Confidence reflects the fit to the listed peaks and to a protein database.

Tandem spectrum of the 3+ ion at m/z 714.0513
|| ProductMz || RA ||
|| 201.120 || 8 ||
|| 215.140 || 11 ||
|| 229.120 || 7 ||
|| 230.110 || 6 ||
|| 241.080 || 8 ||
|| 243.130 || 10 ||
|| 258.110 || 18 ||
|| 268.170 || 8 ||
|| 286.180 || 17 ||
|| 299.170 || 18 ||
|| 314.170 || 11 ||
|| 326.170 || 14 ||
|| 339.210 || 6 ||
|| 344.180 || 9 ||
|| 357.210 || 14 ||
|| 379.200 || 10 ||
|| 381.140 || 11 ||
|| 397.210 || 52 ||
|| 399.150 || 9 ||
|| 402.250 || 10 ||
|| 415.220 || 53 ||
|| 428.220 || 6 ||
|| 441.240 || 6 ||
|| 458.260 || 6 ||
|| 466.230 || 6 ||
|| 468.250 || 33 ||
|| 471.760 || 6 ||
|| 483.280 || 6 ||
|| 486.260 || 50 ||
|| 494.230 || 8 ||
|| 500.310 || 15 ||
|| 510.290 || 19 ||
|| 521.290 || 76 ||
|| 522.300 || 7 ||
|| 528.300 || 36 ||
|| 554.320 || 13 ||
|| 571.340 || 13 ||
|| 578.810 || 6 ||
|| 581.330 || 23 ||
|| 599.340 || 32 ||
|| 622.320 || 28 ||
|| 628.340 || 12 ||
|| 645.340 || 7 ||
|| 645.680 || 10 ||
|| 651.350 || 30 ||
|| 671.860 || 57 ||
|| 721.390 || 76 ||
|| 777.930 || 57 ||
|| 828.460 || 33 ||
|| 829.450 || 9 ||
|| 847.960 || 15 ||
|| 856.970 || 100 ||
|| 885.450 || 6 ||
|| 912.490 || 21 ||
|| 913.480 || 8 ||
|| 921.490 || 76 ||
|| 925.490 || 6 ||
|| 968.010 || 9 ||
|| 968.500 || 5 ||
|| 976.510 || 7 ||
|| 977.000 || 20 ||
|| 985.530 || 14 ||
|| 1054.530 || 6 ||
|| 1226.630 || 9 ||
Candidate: GLQEGTLVVSDVGTRPEVQR
Confidence: 99%
Mods: none
Precursor error: +1.7 ppm
Intensity explained: 54%
Bonds covered: 13 of 19
Neutral mass: 2139.132 Da
Stretches of unproven order: G1-L2, G13-R15, P16-E17, V18-R20
Fragment ions:
402.250,y3
628.340,y5
471.760,y8^2+
521.290,y9^2+
578.810,y10^2+
622.320,y11^2+
671.860,y12^2+
721.390,y13^2+
777.930,y14^2+
828.460,y15^2+
856.970,y16^2+
921.490,y17^2+
985.530,y18^2+
299.170,b3
428.220,b4
925.490,y8-NH3
1226.630,y11-NH3
847.960,y16-H2O^2+
912.490,y17-H2O^2+
976.510,y18-H2O^2+
977.000,y18-NH3^2+
215.140,int(TL)
229.120,int(EV)
258.110,int(QE)
326.170,int(PEV)

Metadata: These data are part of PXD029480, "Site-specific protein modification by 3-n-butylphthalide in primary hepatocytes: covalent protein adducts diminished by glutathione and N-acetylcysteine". The sample was taken from Rattus norvegicus. Protease for the digest: trypsin. Recorded on Q Exactive HF-X.